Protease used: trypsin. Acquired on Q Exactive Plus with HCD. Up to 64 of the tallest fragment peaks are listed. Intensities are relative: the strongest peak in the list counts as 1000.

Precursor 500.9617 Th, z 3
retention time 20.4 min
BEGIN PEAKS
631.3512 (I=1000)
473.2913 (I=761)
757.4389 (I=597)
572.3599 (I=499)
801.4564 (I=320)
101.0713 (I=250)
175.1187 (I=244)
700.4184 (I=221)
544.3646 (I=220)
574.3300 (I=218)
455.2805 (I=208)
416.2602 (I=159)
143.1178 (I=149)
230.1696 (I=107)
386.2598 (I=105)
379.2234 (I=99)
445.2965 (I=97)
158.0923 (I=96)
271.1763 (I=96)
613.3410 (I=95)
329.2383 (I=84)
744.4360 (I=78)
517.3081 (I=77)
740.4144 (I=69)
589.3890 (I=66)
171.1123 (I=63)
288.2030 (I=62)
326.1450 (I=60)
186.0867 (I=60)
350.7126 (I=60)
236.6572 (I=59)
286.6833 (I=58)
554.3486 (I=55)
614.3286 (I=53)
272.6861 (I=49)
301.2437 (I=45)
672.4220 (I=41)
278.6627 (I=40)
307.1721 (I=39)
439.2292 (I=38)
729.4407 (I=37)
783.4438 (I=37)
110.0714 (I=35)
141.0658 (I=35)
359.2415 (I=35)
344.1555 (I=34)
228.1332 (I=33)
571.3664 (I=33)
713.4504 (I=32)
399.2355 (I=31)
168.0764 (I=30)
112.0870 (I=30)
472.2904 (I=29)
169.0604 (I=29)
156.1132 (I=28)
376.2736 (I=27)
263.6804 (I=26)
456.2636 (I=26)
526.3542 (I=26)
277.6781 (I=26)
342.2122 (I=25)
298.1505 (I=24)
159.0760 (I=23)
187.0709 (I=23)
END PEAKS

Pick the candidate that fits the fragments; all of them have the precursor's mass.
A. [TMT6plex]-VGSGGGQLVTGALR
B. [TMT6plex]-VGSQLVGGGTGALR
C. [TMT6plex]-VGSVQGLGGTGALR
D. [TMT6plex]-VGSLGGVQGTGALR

Candidate C. b and y ions matched in the spectrum: 8 for A, 10 for B, 15 for C and 11 for D.

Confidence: confident
Explained peaks: {"175.1187": "y1 +R", "288.2030": "y2 +L", "359.2415": "y3 +A", "416.2602": "y4 +G", "517.3081": "y5 +T", "574.3300": "y6 +G", "631.3512": "y7 +G", "744.4360": "y8 +L", "801.4564": "y9 +G", "329.2383": "b1 +[TMT6plex]-V", "386.2598": "b2 +G", "473.2913": "b3 +S", "572.3599": "b4 +V", "700.4184": "b5 +Q", "757.4389": "b6 +G", "158.0923": "y1-NH3", "271.1763": "y2-NH3", "342.2122": "y3-NH3", "399.2355": "y4-NH3", "278.6627": "y6-H2O^2", "613.3410": "y7-H2O", "614.3286": "y7-NH3", "307.1721": "y7-H2O^2", "783.4438": "y9-H2O", "455.2805": "b3-H2O", "554.3486": "b4-H2O", "740.4144": "b6-NH3", "301.2437": "a1", "445.2965": "a3", "544.3646": "a4", "672.4220": "a5", "729.4407": "a6", "141.0658": "internal-GT-H2O", "143.1178": "internal-GL-CO", "159.0760": "internal-GT", "171.1123": "internal-GL", "186.0867": "internal-QG", "228.1332": "internal-VQ", "101.0713": "imm(Q)", "112.0870": "imm(R-NH3)", "230.1696": "intact tag"}